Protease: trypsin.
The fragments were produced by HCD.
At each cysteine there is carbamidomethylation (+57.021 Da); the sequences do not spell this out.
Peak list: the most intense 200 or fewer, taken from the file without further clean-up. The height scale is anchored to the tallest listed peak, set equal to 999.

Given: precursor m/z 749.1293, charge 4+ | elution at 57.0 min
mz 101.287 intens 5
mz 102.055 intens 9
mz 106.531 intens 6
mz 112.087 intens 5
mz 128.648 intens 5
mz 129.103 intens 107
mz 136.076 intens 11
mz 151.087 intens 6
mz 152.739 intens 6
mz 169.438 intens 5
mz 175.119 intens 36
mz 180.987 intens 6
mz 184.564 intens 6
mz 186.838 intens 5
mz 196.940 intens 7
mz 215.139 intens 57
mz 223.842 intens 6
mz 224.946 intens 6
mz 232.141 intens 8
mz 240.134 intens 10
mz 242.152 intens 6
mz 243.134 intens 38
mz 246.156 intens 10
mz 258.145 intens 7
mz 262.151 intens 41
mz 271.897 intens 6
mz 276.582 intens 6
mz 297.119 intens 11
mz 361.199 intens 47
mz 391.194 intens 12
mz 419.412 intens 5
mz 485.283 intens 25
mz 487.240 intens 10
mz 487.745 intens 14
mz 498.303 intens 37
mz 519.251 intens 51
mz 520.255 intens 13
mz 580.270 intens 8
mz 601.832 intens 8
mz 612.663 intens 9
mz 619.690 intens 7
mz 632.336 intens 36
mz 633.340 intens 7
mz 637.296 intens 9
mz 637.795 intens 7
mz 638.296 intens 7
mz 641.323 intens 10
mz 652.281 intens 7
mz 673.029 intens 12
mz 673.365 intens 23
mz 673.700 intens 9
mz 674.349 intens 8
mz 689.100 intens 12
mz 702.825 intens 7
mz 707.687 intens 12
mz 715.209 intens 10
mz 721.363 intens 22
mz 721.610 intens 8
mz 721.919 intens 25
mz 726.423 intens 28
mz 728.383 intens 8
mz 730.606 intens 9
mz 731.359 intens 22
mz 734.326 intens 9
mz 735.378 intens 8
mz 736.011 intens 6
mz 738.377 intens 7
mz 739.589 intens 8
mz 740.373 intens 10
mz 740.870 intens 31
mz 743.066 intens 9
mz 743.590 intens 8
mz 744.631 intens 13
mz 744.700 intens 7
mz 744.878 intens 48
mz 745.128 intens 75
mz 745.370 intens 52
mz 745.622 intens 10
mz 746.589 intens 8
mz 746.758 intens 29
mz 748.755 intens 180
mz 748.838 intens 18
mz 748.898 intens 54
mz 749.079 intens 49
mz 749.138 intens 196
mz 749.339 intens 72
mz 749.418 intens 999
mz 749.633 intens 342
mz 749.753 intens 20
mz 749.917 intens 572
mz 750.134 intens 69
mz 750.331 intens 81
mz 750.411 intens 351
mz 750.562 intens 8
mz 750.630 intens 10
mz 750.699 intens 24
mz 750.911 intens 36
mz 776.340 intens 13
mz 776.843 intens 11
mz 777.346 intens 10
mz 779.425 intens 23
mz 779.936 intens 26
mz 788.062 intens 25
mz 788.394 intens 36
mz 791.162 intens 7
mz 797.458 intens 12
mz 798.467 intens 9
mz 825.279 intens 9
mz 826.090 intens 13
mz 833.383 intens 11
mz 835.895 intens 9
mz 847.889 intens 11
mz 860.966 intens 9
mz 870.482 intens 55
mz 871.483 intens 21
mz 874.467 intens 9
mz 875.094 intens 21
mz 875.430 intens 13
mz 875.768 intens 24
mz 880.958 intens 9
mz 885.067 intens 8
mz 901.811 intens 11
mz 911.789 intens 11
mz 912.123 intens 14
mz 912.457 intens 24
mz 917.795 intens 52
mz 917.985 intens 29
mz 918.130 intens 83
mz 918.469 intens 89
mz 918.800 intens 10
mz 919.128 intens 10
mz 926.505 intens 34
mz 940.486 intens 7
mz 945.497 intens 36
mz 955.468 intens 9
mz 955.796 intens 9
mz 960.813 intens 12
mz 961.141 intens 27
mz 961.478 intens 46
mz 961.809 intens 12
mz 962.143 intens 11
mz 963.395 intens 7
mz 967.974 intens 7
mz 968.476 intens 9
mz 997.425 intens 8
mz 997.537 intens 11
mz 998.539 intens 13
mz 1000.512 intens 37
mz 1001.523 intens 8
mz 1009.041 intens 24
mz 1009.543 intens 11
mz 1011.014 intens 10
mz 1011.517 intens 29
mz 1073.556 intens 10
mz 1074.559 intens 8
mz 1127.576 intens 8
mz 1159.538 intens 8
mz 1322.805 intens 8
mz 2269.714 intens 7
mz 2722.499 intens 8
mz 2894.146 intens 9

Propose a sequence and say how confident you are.
IEKMRAEDGENYDIKKQAEILQESR
P(correct): 0.99

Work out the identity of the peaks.
y1: 175.12
y2: 262.15
y3: 391.19
y4: 519.25
y5: 632.34
y7: 874.47
y8: 945.50
y9: 1073.56
y12++: 721.92
y13++: 779.43
y14++: 860.97
y15++: 917.99
y17++: 1011.01
y17+++: 674.35
y22+++: 875.09
y23+++: 917.80
y24+++: 960.81
b2: 243.13
b8++: 487.24
b10: 1159.54
b10++: 580.27
b11++: 637.30
b13++: 776.34
b20+++: 788.06
b8-H2O: 955.47
a2: 215.14
parent-H2O++++: 744.63
parent-NH3++++: 744.88
imm(E): 102.06
imm(R-NH3): 112.09
imm(Y): 136.08
y4 isotope: 520.26
y5 isotope: 633.34
b11++ isotope: 637.80
b11++ 2nd isotope: 638.30
parent-NH3++++ isotope: 745.13
b13++ isotope: 776.84
b13++ 2nd isotope: 777.35
b20+++ isotope: 788.39
y22+++ isotope: 875.43
y22+++ 2nd isotope: 875.77
y23+++ isotope: 918.13
y23+++ 2nd isotope: 918.47
y23+++ 3rd isotope: 918.80
y24+++ isotope: 961.14
y24+++ 2nd isotope: 961.48
y24+++ 3rd isotope: 961.81
y9 isotope: 1074.56

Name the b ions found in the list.
b2, b8, b10, b11, b13 and b20.

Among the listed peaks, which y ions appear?
y1, y2, y3, y4, y5, y7, y8, y9, y12, y13, y14, y15, y17, y22, y23 and y24.